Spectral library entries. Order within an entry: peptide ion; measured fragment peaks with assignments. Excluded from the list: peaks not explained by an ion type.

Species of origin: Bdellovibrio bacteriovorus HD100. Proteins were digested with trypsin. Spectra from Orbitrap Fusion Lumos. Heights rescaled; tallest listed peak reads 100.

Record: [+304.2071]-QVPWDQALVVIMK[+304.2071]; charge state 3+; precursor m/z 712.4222
m/z 200.10: 2 internal-QA
m/z 213.16: 3 internal-LV
m/z 244.09: 4 internal-DQ
m/z 256.14: 2 internal-PW-CO
m/z 284.14: 5 internal-PW
m/z 305.21: 4 cleaved tag
m/z 312.23: 2 internal-LVV
m/z 315.13: 4 internal-DQA
m/z 399.17: 19 internal-PWD
m/z 433.27: 17 b_1
m/z 451.32: 37 y_1
m/z 527.22: 31 internal-PWDQ
m/z 532.34: 100 b_2
m/z 582.36: 45 y_2
m/z 598.26: 8 internal-PWDQA
m/z 695.44: 27 y_3
m/z 787.48: 3 a_4
m/z 794.51: 22 y_4
m/z 815.47: 14 b_4
m/z 893.58: 6 y_5
m/z 930.50: 15 b_5
m/z 1058.55: 4 b_6
m/z 1129.60: 13 b_7
m/z 1242.68: 3 b_8
m/z 1243.69: 3 b_8 iso1
Chance of being right: 0.99

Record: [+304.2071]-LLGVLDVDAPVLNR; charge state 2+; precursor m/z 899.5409
m/z 305.21: 7 cleaved tag
m/z 390.30: 9 a_1
m/z 418.30: 43 b_1
m/z 531.38: 18 b_2
m/z 581.34: 7 y_5-NH3
m/z 588.40: 13 b_3
m/z 598.37: 9 y_5
m/z 669.40: 100 y_6
m/z 687.47: 17 b_4
m/z 784.43: 5 y_7
m/z 800.55: 10 b_5
m/z 883.50: 33 y_8
m/z 915.58: 17 b_6
m/z 998.53: 10 y_9
m/z 1111.60: 14 y_10
m/z 1129.67: 21 b_8
m/z 1200.71: 10 b_9
m/z 1267.69: 23 y_12
m/z 1380.77: 33 y_13
Chance of being right: 0.99

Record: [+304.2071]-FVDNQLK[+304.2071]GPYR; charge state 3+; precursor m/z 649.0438
m/z 305.21: 30 cleaved tag
m/z 452.28: 46 b_1
m/z 475.23: 19 y_4-NH3
m/z 492.26: 48 y_4
m/z 519.33: 8 y_6++
m/z 551.35: 32 b_2
m/z 640.37: 100 y_8++
m/z 666.38: 86 b_3
m/z 718.92: 21 b_7-NH3++
m/z 727.43: 18 b_7++
m/z 747.42: 29 y_10++
m/z 755.95: 16 b_8++
m/z 780.42: 18 b_4
m/z 908.48: 35 b_5
m/z 924.56: 15 y_5
m/z 1021.56: 17 b_6
m/z 1037.64: 11 y_6
m/z 1165.70: 6 y_7
m/z 1279.74: 12 y_8
m/z 1394.77: 25 y_9
m/z 1493.83: 16 y_10
Chance of being right: 0.99

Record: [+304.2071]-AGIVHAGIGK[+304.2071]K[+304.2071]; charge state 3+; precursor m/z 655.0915
m/z 305.21: 23 cleaved tag
m/z 348.26: 10 a_1
m/z 376.25: 33 b_1
m/z 391.75: 23 b_5++
m/z 427.26: 11 b_6++
m/z 433.27: 26 b_2
m/z 451.32: 34 y_1
m/z 455.78: 29 b_7++
m/z 470.83: 20 y_3++
m/z 518.36: 26 a_3
m/z 527.37: 7 y_4++
m/z 546.36: 72 b_3
m/z 555.88: 34 y_5++
m/z 591.40: 43 y_6++
m/z 645.43: 100 b_4
m/z 659.93: 41 y_7++
m/z 709.46: 27 y_8++
m/z 754.49: 9 a_5
m/z 756.98: 16 b_10++
m/z 782.48: 47 b_5
m/z 794.52: 17 y_10++
m/z 853.52: 27 b_6
m/z 910.54: 25 b_7
m/z 940.64: 44 y_3
m/z 1023.63: 19 b_8
m/z 1053.73: 6 y_4
m/z 1080.65: 6 b_9
m/z 1110.75: 42 y_5
m/z 1181.79: 27 y_6
m/z 1318.85: 21 y_7
m/z 1417.91: 5 y_8
Chance of being right: 0.99